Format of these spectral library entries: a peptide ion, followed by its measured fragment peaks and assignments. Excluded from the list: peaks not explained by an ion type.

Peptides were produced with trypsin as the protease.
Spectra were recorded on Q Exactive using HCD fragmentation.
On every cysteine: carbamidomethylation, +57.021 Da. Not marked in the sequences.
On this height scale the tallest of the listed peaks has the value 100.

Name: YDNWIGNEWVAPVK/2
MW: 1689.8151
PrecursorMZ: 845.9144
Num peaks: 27
129.102 13 y1-18
130.086 10 y1-17
136.076 51 imm(Y)
147.113 25 y1
159.092 29 imm(W)
169.097 6 internal AP
169.133 15 internal PV-28
197.128 13 internal PV
246.181 8 y2
251.102 12 a2
273.135 29 internal NW-28
279.097 37 b2
301.113 8 internal GNE
301.129 16 internal NW
343.234 100 y3
393.140 53 b3
414.271 67 y4
416.155 14 internal DNW
487.191 9 internal GNEW
513.340 16 y5
551.223 32 a4
579.218 19 b4
675.278 6 b5-17
699.418 13 y6
999.523 84 y9
1112.607 40 y10
1298.689 7 y11
ID confidence: confident, 99%

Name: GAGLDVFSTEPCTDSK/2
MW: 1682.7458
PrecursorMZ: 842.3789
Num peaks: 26
129.102 17 y1-18
130.086 5 y1-17
147.113 13 y1
186.087 18 b3
234.146 14 y2
242.150 7 internal AGL
271.177 25 a4
286.140 24 internal GLD
299.172 7 b4
357.175 7 internal AGLD
396.187 13 b5-18
414.198 7 b5
450.225 5 y4
474.165 18 internal PCTD
485.271 4 a6
495.258 13 b6-18
513.268 19 b6
689.291 15 y6-18
707.303 100 y6
818.330 5 y7-18
836.351 13 y7
937.399 27 y8
1024.427 65 y9
1171.496 83 y10
1270.563 19 y11
1385.579 26 y12
ID confidence: confident, 99%

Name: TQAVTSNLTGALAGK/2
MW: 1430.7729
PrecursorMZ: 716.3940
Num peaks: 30
129.102 4 y1-18
147.112 2 y1
171.113 2 internal AV
202.118 2 a2
204.135 11 y2
212.104 9 b2-18
213.087 3 b2-17
228.135 2 internal NL
230.114 91 b2
242.150 3 internal GAL
272.161 3 internal AVT
275.171 13 y3
283.141 3 b3-18
284.124 4 b3-17
299.171 4 internal QAV
301.151 81 b3
329.182 2 internal NLT
372.223 8 a4
382.210 2 b4-18
388.257 9 y4
400.218 12 b4
516.314 15 y6
617.363 21 y7
730.447 12 y8
844.489 19 y9
931.521 37 y10
1032.569 100 y11
1131.641 41 y12
1184.660 3 y13-18
1202.678 72 y13
ID confidence: confident, 99%

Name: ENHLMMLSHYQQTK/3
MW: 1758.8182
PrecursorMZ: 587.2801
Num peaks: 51
129.103 51 y1-18
130.087 30 y1-17
136.076 34 imm(Y)
147.113 47 y1
197.105 6 internal SH-28
201.125 6 internal LS
217.137 16 internal LM-28
223.156 8 internal HL-28
225.099 6 internal SH
226.081 6 b2-18
244.093 6 b2
245.132 9 internal LM
248.161 22 y2
251.150 19 internal HL
263.087 5 internal MM
292.131 6 internal YQ
358.209 5 y3-18
359.192 6 y3-17
363.141 65 b3-18
364.125 15 b3-17
365.191 5 internal NHL
376.174 7 internal LMM
376.219 8 y3
381.150 44 b3
402.703 68 y6(2+)
437.212 7 y7-18(2+)
446.221 22 y7(2+)
476.226 31 b4-18
486.270 6 y4-18
487.253 22 y4-17
494.235 24 b4
506.252 62 y12(3+)
581.278 88 precursor-18(3+)
607.266 38 b5-18
608.257 8 b5-17
624.802 8 y10-18(2+)
625.282 28 b5
633.802 41 y10(2+)
667.341 100 y5
683.806 9 b11-18(2+)
684.296 7 b11-17(2+)
690.344 32 y11(2+)
738.310 27 b6-18
747.834 9 b12-18(2+)
756.317 21 b6
758.872 16 y12(2+)
804.407 40 y6
891.434 48 y7
938.421 9 b8-18
1004.511 17 y8
1135.557 18 y9
ID confidence: confident, 99%

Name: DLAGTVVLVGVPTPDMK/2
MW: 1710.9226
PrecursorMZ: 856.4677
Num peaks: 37
129.102 11 y1-18
130.086 2 y1-17
147.113 11 y1
171.113 15 internal PT-28
197.128 3 internal VP
199.108 4 internal PT
201.123 20 a2
213.087 3 internal PD
213.159 3 internal VL
229.118 13 b2
240.133 16 internal GTV-18
242.150 3 internal LAG
258.145 13 internal GTV
278.152 22 y2
344.125 3 internal PDM
353.218 10 internal VGVP
357.177 3 b4
393.178 3 y3
411.188 11 internal PTPD
430.228 3 a5
440.207 22 b5-18
458.223 3 b5
490.232 62 y4
539.282 34 b6-18
557.294 10 b6
638.350 18 b7-18
656.361 17 b7
670.322 26 y6-18
671.316 8 y6-17
688.334 100 y6
751.439 12 b8-18
787.398 19 y7
844.424 62 y8
943.494 34 y9
1056.582 29 y10
1155.654 35 y11
1254.701 9 y12
ID confidence: confident, 99%

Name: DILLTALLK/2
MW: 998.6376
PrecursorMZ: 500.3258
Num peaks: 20
129.102 3 y1-18
130.086 1 y1-17
147.113 4 y1
199.181 7 internal IL-28
201.123 100 a2
215.139 1 internal LT
227.175 4 internal IL
229.118 30 b2
260.196 11 y2
268.165 7 internal LTA-18
286.176 13 internal LTA
342.202 8 b3
373.281 6 y3
399.261 18 internal LLTA
444.318 6 y4
545.365 28 y5
640.437 3 y6-18
658.450 31 y6
753.523 1 y7-18
771.534 60 y7
ID confidence: confident, 99%